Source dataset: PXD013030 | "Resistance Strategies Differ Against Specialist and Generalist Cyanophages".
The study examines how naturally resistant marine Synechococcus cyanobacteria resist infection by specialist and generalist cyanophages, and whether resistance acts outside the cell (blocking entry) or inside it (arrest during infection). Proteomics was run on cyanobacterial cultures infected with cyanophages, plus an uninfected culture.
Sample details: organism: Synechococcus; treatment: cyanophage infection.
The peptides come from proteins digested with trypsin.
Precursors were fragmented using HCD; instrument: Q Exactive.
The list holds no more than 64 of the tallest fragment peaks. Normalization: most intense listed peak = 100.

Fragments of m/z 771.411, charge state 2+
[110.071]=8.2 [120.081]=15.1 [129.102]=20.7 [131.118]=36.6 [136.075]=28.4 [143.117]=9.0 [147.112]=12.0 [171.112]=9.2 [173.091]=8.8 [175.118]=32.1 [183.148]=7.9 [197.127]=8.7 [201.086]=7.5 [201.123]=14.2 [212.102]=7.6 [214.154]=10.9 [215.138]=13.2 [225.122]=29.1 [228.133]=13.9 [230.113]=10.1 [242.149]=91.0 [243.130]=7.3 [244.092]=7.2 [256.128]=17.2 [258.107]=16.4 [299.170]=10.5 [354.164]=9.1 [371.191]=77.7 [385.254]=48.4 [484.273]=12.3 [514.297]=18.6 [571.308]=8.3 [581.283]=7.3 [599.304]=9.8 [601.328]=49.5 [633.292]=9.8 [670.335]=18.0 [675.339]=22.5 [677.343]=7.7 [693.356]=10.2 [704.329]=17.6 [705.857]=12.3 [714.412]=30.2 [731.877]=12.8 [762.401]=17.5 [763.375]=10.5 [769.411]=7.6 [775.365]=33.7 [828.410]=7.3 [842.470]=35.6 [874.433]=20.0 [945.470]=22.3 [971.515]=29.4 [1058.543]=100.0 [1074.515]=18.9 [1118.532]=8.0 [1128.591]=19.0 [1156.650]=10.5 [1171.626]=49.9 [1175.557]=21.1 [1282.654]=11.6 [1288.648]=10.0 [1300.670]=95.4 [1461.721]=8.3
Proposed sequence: LQELSEQLSEPLR, probability 99%
Formula: C66H112N18O24
Calculated monoisotopic mass: 1540.8097 Da
Measured neutral mass: 1540.807 Da
Stretches of unproven order: L1-Q2, P11-L12
Labelled peaks: 175.12 [y1], 201.12 [int(LS)], 214.15 [a2], 225.12 [b2-NH3], 230.11 [int(QE-CO)], 242.15 [b2], 258.11 [int(QE)], 354.16 [b3-NH3], 371.19 [b3], 385.25 [y3], 484.27 [b4], 514.30 [y4], 571.31 [b5], 601.33 [y5], 705.86 [y12-H2O^2+], 714.41 [y6], 762.40 [precursor-H2O^2+], 828.41 [b7], 842.47 [y7], 971.52 [y8], 1058.54 [y9], 1171.63 [y10], 1282.65 [y11-H2O], 1300.67 [y11]